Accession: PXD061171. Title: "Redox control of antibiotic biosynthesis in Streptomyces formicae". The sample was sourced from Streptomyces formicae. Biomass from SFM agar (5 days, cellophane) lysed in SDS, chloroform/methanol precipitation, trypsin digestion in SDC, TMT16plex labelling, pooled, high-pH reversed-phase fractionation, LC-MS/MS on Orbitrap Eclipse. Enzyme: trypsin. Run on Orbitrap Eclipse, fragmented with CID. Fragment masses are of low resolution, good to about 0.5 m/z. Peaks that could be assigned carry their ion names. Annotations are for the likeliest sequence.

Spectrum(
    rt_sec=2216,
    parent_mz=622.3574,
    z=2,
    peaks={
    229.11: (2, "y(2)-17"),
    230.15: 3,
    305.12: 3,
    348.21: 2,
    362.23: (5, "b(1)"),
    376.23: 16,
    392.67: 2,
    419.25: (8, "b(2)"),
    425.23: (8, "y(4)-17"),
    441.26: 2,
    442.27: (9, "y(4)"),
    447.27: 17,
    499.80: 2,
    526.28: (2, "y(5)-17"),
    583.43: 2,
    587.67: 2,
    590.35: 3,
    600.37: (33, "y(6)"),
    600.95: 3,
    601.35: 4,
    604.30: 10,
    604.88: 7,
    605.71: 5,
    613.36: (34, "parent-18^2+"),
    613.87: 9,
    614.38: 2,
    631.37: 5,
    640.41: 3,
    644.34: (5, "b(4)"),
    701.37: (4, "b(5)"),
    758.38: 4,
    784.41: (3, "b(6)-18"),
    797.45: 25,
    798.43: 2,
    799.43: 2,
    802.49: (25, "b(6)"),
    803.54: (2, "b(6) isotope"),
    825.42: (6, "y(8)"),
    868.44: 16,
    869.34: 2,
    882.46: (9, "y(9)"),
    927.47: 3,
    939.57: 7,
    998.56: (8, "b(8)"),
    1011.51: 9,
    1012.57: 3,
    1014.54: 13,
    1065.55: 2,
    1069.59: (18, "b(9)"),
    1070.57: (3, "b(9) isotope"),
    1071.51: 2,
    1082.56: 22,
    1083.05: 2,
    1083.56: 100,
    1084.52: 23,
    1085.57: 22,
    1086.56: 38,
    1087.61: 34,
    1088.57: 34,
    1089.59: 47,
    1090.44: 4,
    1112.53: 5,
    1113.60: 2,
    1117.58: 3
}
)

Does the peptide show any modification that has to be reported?
Yes. Modification entry: a TMTpro tag on the N-terminus.

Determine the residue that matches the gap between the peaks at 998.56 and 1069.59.
Measured gap 71.03 versus residue mass 71.04: a match to alanine (A).

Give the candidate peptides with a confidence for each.
[+304.2071]-GGPQGTPVAR
Posterior probability: 0.99

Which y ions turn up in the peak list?
y4, y6, y8 and y9.

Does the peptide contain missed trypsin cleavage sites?
None present.

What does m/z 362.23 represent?
The peak at m/z 362.23 belongs to b(1), i.e. the first residue (G), charge 1+.

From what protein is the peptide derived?
Streptogrisin-C (Serine protease C) (SGPC) (KY5_0717, A0A291Q2M1), residues 127 to 136.